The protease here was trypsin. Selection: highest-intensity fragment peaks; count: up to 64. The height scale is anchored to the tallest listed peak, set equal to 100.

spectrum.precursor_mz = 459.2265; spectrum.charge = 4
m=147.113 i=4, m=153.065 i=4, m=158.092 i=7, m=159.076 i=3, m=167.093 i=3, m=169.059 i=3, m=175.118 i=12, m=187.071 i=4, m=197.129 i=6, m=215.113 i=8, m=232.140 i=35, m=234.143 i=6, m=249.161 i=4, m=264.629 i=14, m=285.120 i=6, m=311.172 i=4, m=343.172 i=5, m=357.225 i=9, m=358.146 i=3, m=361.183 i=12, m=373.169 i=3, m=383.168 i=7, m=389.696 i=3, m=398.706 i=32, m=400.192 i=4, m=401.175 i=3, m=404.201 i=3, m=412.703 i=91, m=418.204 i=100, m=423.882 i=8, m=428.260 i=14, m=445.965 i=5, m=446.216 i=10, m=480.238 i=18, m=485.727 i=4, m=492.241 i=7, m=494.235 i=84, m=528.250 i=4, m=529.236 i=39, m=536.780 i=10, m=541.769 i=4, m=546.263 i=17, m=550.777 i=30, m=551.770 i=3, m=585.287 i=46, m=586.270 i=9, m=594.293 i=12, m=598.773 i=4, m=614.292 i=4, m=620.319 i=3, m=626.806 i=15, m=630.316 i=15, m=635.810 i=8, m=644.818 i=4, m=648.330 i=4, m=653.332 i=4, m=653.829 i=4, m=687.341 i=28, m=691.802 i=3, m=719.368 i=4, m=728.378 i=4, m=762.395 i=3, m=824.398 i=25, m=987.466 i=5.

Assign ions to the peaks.
y1 +R (175.118); y2 +G (232.140); y3 +E (361.183); y4 +G (418.204); y5 +Q (546.263); b3 +RLS (357.225); b4 +A (428.260); b6 +SD (630.316); b7 +G (687.341); b8 +H (824.398); b8^2 (412.703); b9 +Y (987.466); b9^2 (494.235); b10^2 +I (550.777); b11^2 +S (594.293); b12^2 +T (644.818); y1-17 (158.092); y2-17 (215.113); y3-18 (343.172); y4-18 (400.192); y4-17 (401.175); y5-18 (528.250); y5-17 (529.236); y5-18^2 (264.629); b9-17^2 (485.727); b10-18^2 (541.769); b11-18^2 (585.287); b12-18^2 (635.810); internal SA (159.076); internal GE-18 (169.059); internal GE (187.071)

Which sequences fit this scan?
- RLSASDGHYISTQGEGR, probability 0.99

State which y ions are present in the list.
y1, y2, y3, y4 and y5.

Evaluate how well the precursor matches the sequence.
By calculation the m/z is 459.2264, which means an error of +0.2 ppm.

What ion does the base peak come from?
The peak at m/z 418.204 comes from y4, that is, the last 4 residues (GEGR), charge 1+.

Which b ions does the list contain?
b3, b4, b6, b7, b8, b9, b10, b11 and b12.